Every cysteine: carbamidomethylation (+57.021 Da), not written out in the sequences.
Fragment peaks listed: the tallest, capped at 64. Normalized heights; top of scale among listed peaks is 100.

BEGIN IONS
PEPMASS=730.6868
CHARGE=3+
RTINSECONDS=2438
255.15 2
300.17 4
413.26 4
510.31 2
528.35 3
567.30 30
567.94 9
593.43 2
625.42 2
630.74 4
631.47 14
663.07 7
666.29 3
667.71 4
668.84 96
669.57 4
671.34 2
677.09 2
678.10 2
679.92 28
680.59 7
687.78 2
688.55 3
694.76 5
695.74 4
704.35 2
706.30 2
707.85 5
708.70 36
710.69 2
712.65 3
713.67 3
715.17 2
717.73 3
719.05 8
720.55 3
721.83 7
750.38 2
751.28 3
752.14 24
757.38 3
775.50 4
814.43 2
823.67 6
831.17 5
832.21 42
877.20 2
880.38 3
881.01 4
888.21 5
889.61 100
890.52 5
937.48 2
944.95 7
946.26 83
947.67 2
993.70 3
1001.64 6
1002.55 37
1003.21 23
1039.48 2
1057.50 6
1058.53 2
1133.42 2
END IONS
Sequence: SVIIDCSGPQPQFHNAGSNR[Label:13C(6)]
Assignment confidence: 99%
Modifications: a heavy SILAC label on R20
Chemical formula: C85[13C]6H142N30O31S
Monoisotopic mass: 2189.0379 Da
Bonds covered: 9 of 19
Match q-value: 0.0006
Measured neutral mass: 2189.039 Da
Order taken from the database: S1-V2, P11-R20
Assignments: 300.17 = b3; 413.26 = b4; 528.35 = b5; 567.30 = y10++; 631.47 = y11++; 668.84 = y18+++; 679.92 = y12++; 708.70 = y13++; 752.14 = y14++; 757.38 = b7-H2O; 814.43 = b8-H2O; 832.21 = y15++ or b8; 889.61 = y16++; 946.26 = y17++; 1002.55 = y18++; 1057.50 = b10; 1058.53 = b10 isotope; 1133.42 = y10

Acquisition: Source species: Mus musculus. Sample details: strain: TtT/GF; material: cultured cells; silac mix: vehicle (light) and TGFβ (heavy); fraction: fraction 14. Protease used: trypsin. For these measurements the instrument was LTQ Orbitrap. Fragments were measured at unit resolution, so match them within 0.5 m/z.